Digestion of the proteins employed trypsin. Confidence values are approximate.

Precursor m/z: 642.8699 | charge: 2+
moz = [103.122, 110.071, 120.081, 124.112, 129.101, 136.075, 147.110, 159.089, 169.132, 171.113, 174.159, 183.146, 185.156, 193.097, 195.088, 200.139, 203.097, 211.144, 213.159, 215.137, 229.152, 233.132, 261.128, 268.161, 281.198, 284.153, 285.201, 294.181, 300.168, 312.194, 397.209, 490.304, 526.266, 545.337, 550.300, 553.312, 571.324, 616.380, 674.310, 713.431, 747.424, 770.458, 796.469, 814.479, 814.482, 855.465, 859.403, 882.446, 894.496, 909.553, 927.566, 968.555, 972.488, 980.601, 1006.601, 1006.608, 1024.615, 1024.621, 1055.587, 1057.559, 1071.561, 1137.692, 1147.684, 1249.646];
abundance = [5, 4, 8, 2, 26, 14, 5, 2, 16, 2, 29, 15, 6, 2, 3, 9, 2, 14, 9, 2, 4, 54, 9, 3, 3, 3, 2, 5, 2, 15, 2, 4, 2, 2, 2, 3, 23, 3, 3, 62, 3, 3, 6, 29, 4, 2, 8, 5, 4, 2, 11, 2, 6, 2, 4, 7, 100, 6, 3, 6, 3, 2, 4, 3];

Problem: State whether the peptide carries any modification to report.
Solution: Yes - oxidation on M1.

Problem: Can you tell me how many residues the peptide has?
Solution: 12 residues.

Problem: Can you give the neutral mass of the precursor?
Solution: That works out to 1283.725 Da: (m/z − 1.00728) × 2.

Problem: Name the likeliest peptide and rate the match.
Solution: M[Oxidation]LPLTPASGLIR
Estimated probability: 99%

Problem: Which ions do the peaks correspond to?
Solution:
545.337  y5
616.380  y6
713.431  y7
814.479  y8
927.566  y9
1024.615  y10
1137.692  y11
261.128  b2
796.469  y8-H2O
909.553  y9-H2O
1006.601  y10-H2O
294.181  b3-CH4SO
233.132  a2
171.113  int. GL
211.144  int. LP
215.137  int. LT
312.194  int. PLT